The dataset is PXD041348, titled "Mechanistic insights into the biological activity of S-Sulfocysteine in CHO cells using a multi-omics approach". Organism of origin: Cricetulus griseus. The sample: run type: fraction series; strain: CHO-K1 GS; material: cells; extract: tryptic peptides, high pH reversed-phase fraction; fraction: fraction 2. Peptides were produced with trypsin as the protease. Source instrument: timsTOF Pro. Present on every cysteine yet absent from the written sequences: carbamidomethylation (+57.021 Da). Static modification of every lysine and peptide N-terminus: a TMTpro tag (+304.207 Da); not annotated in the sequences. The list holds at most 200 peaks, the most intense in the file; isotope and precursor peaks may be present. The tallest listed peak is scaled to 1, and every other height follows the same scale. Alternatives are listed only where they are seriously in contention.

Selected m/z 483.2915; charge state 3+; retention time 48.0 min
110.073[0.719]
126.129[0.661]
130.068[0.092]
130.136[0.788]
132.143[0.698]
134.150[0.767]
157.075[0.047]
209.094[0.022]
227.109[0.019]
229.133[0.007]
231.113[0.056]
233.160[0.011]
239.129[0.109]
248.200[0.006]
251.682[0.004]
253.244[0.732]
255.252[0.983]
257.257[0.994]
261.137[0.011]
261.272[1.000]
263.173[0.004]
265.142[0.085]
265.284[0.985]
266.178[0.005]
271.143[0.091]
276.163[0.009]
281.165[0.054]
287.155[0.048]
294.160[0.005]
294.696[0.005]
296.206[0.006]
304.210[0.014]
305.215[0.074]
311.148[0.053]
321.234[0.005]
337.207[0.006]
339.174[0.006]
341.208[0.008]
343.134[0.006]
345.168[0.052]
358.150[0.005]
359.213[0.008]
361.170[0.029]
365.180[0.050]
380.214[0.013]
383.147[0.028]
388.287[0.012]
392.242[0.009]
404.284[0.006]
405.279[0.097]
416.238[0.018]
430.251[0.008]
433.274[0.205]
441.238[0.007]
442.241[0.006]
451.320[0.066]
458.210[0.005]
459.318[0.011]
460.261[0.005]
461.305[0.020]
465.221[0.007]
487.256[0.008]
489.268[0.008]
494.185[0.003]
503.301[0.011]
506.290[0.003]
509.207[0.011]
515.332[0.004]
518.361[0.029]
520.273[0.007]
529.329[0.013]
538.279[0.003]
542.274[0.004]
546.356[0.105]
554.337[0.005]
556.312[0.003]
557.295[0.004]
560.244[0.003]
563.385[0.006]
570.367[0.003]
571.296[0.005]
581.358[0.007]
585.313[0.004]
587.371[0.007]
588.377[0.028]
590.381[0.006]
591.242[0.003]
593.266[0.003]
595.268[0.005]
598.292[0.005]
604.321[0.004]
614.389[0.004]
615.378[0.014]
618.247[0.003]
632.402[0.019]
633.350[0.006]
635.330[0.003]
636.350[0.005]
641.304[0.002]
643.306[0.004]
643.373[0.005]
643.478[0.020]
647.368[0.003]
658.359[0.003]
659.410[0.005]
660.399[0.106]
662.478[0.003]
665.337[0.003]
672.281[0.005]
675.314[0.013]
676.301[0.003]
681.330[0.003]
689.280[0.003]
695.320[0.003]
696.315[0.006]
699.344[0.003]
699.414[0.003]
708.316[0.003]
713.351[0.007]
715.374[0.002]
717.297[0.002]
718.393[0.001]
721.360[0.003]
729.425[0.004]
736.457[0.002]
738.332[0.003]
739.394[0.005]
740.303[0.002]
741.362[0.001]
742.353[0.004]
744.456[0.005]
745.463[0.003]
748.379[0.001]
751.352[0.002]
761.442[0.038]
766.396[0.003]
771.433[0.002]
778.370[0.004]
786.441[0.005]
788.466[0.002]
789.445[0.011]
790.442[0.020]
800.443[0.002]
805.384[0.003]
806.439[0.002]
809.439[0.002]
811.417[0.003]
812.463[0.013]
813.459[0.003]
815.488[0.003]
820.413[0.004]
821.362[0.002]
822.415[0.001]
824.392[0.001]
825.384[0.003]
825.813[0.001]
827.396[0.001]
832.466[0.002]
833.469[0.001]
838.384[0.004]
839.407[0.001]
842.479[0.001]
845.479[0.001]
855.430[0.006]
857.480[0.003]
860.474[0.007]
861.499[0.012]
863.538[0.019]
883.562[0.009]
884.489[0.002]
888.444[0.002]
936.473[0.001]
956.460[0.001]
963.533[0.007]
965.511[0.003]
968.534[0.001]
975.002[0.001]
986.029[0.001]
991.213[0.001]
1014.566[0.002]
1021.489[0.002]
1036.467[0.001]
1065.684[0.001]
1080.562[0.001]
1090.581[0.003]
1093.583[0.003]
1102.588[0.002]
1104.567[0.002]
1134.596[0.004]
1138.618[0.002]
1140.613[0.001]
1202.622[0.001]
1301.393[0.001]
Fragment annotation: 451.320 y1 +K; 588.377 y2 +H; 294.696 y2^2+; 659.410 y3 +A; 788.466 y4 +E; 433.274 b1 +Q; 546.356 b2 +L; 660.399 b3 +N; 789.445 b4 +E; 860.474 b5 +A; 570.367 y2-H2O; 884.489 y5-H2O; 529.329 b2-NH3; 643.373 b3-NH3; 771.433 b4-H2O; 842.479 b5-H2O; 405.279 a1; 518.361 a2; 632.402 a3; 761.442 a4; 110.073 Imm-H; 305.215 tag ion; 126.129 tag reporter; 130.136 tag reporter; 132.143 tag reporter; 134.150 tag reporter
Proposed peptide: QLNEAHK - very high
Modified residues: only the fixed ones
Molecular formula: C51[13C]14H108N14[15N]4O18
Share of listed intensity explained: 42%
Bonds covered: 6 of 6
Species: Cricetulus griseus
Residues the ladder does not order: none